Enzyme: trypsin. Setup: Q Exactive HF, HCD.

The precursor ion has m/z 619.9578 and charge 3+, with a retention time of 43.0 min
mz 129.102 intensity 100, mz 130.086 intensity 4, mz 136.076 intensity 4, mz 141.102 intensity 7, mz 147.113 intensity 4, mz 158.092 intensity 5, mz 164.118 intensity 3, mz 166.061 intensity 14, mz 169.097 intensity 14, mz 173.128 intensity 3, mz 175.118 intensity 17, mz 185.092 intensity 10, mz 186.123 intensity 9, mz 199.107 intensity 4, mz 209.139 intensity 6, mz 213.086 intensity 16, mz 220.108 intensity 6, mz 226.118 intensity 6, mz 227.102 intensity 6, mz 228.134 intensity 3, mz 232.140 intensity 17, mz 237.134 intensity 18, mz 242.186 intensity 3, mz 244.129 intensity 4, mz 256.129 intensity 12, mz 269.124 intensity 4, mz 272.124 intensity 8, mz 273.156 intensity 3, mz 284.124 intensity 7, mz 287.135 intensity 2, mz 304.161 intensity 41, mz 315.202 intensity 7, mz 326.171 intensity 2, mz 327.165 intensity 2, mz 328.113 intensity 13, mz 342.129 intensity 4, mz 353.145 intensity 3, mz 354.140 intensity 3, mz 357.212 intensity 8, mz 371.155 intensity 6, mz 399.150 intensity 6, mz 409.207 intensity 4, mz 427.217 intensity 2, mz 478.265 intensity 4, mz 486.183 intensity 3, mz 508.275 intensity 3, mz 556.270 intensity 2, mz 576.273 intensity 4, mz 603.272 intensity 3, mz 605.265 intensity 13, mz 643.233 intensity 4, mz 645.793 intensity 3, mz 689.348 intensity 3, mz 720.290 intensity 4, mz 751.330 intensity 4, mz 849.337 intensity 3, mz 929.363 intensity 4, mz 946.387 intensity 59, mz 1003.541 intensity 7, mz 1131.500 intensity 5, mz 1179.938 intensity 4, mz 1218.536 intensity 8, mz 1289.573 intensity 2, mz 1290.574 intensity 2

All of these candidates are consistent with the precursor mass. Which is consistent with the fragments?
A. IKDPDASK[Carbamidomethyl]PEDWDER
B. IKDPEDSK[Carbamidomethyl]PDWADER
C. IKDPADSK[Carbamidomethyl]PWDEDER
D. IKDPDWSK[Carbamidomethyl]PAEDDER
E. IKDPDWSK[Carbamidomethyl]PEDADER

Answer: A, IKDPDASK[Carbamidomethyl]PEDWDER. Matched ions (b and y): 12 for A, 5 for B, 9 for C, 6 for D and 6 for E.

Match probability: 0.90
Ions assigned: 158.092 y1-NH3; 175.118 y1; 242.186 b2; 284.124 int. PDA; 287.135 y2-NH3; 304.161 y2; 328.113 int. DPD; 342.129 int. PED; 357.212 b3; 371.155 int. PDAS; 399.150 int. DPDA; 556.270 int. PDASK[Carbamidomethyl]; 605.265 y4; 643.233 int. PEDWD; 720.290 y5; 751.330 y12(2+); 849.337 y6; 929.363 y7-NH3; 946.387 y7; 1131.500 y8; 1218.536 y9; 1289.573 y10; 1290.574 y10 iso1